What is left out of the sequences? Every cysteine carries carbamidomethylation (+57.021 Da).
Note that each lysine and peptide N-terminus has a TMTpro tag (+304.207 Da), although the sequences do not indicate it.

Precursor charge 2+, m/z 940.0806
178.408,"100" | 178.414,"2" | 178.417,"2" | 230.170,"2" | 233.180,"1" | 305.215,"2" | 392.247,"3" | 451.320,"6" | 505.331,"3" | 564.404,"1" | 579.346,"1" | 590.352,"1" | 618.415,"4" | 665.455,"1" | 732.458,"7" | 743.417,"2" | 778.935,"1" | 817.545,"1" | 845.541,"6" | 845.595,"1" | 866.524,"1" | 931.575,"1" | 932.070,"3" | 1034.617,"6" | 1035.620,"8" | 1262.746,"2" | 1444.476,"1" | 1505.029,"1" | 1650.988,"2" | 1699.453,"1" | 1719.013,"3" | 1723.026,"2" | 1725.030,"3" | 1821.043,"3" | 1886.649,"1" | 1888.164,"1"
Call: SLINLPANSTIK
Reliability: very strong
Chemical formula: C72[13C]14H149N17[15N]4O24; Calculated mass: 1878.1435 Da; Intensity explained: 23%; Taxon: Homo sapiens; Measured neutral mass: 1878.147 Da
Fragment assignments: 451.32: y1; 564.40: y2; 665.46: y3; 866.52: y5; 1034.62: y7; 392.25: b1; 505.33: b2; 618.42: b3; 732.46: b4; 845.54: b5; 817.55: a5; 931.58: p-NH3 2+; 305.22: whole tag

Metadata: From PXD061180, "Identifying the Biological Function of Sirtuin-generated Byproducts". The sample originates from Homo sapiens. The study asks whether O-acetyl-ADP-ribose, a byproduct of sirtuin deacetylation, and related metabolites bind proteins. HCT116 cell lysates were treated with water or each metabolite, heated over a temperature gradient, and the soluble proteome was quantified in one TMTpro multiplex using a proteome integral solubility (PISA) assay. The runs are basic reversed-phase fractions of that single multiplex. The sample: strain: HCT116; material: cell lysate; extract: soluble fraction after 48-58 °C heat gradient; multiplexed treatments: water control, O-acetyl-ADP-ribose, ADP-ribose, nicotinamide, NAD, AMP (1 mM each). Protease for the digest: trypsin. MS/MS on Orbitrap Fusion Lumos, fragmentation by HCD.